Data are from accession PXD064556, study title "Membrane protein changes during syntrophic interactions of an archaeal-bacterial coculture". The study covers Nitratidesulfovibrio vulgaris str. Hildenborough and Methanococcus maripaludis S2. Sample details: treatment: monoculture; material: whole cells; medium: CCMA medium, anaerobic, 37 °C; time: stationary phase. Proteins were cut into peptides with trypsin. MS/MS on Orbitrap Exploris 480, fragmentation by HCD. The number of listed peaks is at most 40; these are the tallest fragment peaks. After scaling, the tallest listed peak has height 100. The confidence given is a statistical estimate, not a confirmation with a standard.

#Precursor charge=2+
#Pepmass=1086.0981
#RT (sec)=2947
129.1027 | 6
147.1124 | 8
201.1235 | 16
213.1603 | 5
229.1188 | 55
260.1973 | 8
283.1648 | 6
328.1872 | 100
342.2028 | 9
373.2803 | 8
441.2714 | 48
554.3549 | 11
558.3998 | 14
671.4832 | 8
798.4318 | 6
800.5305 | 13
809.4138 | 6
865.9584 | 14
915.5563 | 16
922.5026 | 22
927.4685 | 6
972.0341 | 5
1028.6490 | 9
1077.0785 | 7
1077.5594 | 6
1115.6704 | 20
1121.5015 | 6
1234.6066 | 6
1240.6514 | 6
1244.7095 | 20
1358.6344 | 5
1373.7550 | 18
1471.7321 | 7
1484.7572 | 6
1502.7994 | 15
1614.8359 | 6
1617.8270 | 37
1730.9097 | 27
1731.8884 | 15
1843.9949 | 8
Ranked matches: {"DLVILDEEESIDELGKLIK": "very high"}
Modifications: none
Formula: C96H163N21O35
Calculated monoisotopic mass: 2170.1620 Da
Error: +9.0 ppm
Share of listed intensity explained: 87%
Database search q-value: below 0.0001
Source protein: CBS domain Related protein (MMP0420, Q6M051)
Protein's organism: Methanococcus maripaludis
Measured neutral mass: 2170.182 Da
Stretches of unproven order: D1-L2, S10-I11, G15-K16
Explained peaks:
y1 147.1124
y2 260.1973
y3 373.2803
y5 558.3998
y6 671.4832
y7 800.5305
y8 915.5563
y10 1115.6704
y11 1244.7095
y12 1373.7550
y13 1502.7994
y14 1617.8270
y14^2 809.4138
y15 1730.9097
y15^2 865.9584
y16 1843.9949
y16^2 922.5026
y17^2 972.0341
b2 229.1188
b3 328.1872
b4 441.2714
b5 554.3549
b7 798.4318
b8 927.4685
y1-18 129.1027
a2 201.1235
p-18^2 1077.0785
int LV 213.1603
int ILD 342.2028